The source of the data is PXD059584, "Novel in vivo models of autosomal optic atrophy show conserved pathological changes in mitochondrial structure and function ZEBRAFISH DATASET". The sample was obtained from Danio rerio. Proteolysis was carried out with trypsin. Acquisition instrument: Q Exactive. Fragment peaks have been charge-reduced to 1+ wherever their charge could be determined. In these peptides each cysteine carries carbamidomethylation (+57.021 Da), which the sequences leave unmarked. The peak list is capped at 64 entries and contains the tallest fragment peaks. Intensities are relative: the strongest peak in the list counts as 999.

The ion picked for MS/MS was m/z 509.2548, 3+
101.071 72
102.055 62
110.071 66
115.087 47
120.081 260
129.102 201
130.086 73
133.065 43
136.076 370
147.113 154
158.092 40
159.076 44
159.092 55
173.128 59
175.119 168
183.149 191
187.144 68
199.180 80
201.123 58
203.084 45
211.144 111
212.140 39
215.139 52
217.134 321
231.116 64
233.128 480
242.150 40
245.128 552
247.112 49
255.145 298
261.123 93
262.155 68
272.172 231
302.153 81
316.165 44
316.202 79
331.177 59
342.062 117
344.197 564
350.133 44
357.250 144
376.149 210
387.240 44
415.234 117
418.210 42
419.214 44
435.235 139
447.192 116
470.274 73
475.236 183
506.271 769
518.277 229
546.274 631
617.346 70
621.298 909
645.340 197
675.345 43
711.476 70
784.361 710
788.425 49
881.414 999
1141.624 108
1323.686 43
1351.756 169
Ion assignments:
- y_1 +R, 175.119
- y_2 +P, 272.172
- y_3 +Y, 435.235
- y_4 +A, 506.271
- y_5 +D, 621.298
- y_6 +Y, 784.361
- y_7 +P, 881.414
- b_2 +PF, 245.128
- b_3 +V, 344.197
- b_4 +M, 475.236
- b_5 +A, 546.274
- b_6 +V, 645.340
- y_1-NH3, 158.092
- y_2-NH3, 255.145
- y_3-NH3, 418.210
- a_2, 217.134
- a_3, 316.202
- a_5, 518.277
- a_6, 617.346
- int(MA), 203.084
- int(VM), 231.116
- int(PY-CO), 233.128
- int(PY), 261.123
- int(VMA), 302.153
- int(YDA), 350.133
- int(PYD), 376.149
- Imm-F, 120.081
- Imm-Y, 136.076
Rank 1: PFVMAVPYDAYPR
Chance of being right: 99%
Elemental formula: C73H104N16O18S
Share of listed intensity explained: 75%
Cleavages seen: 11 of 12
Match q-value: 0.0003
Protein's organism: Danio rerio
Measured neutral mass: 1524.743 Da